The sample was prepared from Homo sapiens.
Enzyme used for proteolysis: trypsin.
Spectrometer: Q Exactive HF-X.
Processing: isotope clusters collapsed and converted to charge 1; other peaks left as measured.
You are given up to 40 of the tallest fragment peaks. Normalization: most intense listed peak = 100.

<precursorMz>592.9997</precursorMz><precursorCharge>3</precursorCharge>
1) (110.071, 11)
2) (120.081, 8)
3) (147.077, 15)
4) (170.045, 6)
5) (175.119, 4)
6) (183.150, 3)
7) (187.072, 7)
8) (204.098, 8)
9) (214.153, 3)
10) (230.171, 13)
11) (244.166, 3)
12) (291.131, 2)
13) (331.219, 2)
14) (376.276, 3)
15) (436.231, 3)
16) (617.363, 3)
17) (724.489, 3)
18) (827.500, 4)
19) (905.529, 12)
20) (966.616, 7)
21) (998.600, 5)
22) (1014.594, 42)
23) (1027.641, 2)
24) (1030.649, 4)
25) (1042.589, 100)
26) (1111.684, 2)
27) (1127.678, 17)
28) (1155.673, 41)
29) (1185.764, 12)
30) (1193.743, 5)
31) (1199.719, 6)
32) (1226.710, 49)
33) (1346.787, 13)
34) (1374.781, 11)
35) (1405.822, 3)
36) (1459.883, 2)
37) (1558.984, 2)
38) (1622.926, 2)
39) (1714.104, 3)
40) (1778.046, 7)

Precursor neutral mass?
First m/z − 1.00728, then × 3: 1775.977 Da.

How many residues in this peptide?
It has 12 residues.

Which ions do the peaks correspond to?
* 147.077 = y1
* 204.098 = y2
* 291.131 = y3
* 905.529 = b4
* 1042.589 = b5
* 1155.673 = b6
* 1226.710 = b7
* 187.072 = y2-NH3
* 1014.594 = a5
* 1127.678 = a6
* 110.071 = imm(H)
* 120.081 = imm(F)
* 230.171 = whole tag

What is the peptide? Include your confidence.
(tmt)-C(cam)TK(tmt)GHLAFLSGQ - near certain, 98%

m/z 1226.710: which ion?
m/z 1226.710, ion b7, the first 7 residues (CTKGHLA), charge 1+.

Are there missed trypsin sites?
Cleavage was missed after K3, for a total of 1.

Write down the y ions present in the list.
y1, y2 and y3.